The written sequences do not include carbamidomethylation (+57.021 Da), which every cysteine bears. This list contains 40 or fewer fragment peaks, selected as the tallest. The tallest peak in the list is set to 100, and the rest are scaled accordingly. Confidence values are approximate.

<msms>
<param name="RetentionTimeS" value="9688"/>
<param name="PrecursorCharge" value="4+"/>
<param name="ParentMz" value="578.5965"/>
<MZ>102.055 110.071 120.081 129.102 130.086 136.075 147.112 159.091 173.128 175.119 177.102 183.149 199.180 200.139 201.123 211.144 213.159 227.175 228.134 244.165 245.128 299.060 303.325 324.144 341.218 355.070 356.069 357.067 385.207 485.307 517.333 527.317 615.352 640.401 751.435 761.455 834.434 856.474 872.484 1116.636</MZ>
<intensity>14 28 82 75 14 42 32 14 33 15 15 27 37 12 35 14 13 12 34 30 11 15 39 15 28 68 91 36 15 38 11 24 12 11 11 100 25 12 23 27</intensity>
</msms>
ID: TSKPLIESILINLQPFLEKK
Certainty: probable
Other contenders: n/a
Elemental formula: C108H183N25O30
Theoretical neutral mass: 2310.3563 Da
Mass error: +0.3 ppm
Intensity explained: 41%
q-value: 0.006
Observed mass: 2310.357 Da
Stretches of unproven order: T1-K3, P4-L5, E7-S8, N12-Q14, P15-F16, L17-K19
Matched peaks: 102.055 is immonium E, 120.081 is immonium F, 129.102 is y(1)-H2O, 130.086 is y(1)-NH3, 147.112 is y(1), 159.091 is b(3)++, 341.218 is int(LIN), 517.333 is y(4), 527.317 is b(5), 615.352 is int(PFLEK), 640.401 is b(6), 751.435 is b(7)-H2O, 761.455 is y(6), 856.474 is b(8), 872.484 is y(7)-NH3, 1116.636 is y(9)

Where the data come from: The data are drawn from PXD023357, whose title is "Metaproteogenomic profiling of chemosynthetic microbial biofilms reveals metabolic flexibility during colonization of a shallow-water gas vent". Sample conditions: organism: microbial mat metagenome (Epsilon- and Gammaproteobacteria); material: filamentous microbial biofilm; setting: shallow-water marine gas vent, about 3 m depth; extract: total protein, Laemmli buffer and urea, in-gel trypsin digest; method: label-free nanoLC-MS/MS, C18, Q Exactive HF, data-dependent acquisition. The peptides come from proteins digested with trypsin.